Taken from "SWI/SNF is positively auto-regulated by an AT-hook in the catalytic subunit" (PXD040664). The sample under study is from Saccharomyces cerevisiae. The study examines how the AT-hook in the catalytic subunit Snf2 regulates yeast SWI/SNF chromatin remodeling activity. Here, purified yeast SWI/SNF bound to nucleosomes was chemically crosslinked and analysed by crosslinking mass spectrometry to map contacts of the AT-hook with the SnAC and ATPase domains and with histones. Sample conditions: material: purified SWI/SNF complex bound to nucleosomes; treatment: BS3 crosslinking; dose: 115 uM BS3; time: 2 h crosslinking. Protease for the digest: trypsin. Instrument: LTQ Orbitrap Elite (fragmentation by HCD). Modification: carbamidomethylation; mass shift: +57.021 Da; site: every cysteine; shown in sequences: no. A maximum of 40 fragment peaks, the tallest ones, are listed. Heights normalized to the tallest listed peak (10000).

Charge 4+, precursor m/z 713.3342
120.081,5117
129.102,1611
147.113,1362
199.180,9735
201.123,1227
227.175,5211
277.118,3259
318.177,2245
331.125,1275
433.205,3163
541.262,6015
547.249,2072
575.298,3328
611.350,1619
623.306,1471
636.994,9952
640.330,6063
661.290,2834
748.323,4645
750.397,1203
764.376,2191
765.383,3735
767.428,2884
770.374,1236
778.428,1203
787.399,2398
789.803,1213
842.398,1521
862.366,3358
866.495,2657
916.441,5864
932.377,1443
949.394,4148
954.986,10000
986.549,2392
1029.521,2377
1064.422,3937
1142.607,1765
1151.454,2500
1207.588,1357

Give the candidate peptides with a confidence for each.
ILPLSNEVFEISENNSDSNSNNN(+0.98)GNK
Probability: 0.95
Lower-ranked matches: n/a

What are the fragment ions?
120.081 F immonium, 129.102 y1-H2O, 147.113 y1, 199.180 a2, 201.123 LS internal, 227.175 b2, 277.118 FE internal, 318.177 y3, 331.125 SNE internal, 433.205 y4, 541.262 PLSNE internal, 547.249 y5, 640.330 PLSNEV internal, 661.290 y6, 748.323 y7, 750.397 b7-NH3, 767.428 b7, 789.803 y15-NH3++, 862.366 y8, 866.495 b8, 932.377 y9-NH3, 949.394 y9, 1064.422 y10, 1142.607 b10, 1151.454 y11

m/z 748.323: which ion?
The identity of the m/z 748.323 peak is y7: the last 7 residues (SNNNGNK), charge 1+.